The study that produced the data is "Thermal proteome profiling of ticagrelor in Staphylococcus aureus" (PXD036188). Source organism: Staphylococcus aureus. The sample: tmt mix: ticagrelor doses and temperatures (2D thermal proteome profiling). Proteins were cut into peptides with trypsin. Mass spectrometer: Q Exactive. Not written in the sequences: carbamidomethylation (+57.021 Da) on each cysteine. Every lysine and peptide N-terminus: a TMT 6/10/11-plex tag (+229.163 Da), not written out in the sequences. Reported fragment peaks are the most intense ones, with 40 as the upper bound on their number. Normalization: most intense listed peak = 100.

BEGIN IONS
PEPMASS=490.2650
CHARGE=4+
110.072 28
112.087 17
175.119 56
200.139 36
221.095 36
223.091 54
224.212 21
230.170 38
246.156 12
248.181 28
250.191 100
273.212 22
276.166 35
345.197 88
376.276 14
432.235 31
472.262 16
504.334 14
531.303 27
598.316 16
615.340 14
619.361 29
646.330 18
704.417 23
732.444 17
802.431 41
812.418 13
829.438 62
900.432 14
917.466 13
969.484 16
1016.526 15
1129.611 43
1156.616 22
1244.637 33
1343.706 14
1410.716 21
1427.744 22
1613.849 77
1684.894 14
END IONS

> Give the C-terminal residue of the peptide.
Arginine, R.

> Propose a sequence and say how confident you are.
* N(deam)NRVDIVDRDVWAR - 95%

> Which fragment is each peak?
112.09 = R-NH3 immonium, 175.12 = y1+, 230.17 = tag ion, 246.16 = y2+, 345.20 = b1+, 432.24 = y3+, 531.30 = y4+, 598.32 = b3-NH3+, 615.34 = b3+, 646.33 = y5+, 802.43 = y6+, 829.44 = b5+, 900.43 = y7-NH3+, 917.47 = y7+, 1016.53 = y8+, 1129.61 = y9+, 1156.62 = b8+, 1244.64 = y10+, 1343.71 = y11+, 1410.72 = b10-NH3+, 1427.74 = b10+, 1613.85 = y13+

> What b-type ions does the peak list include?
b1, b3, b5, b8 and b10.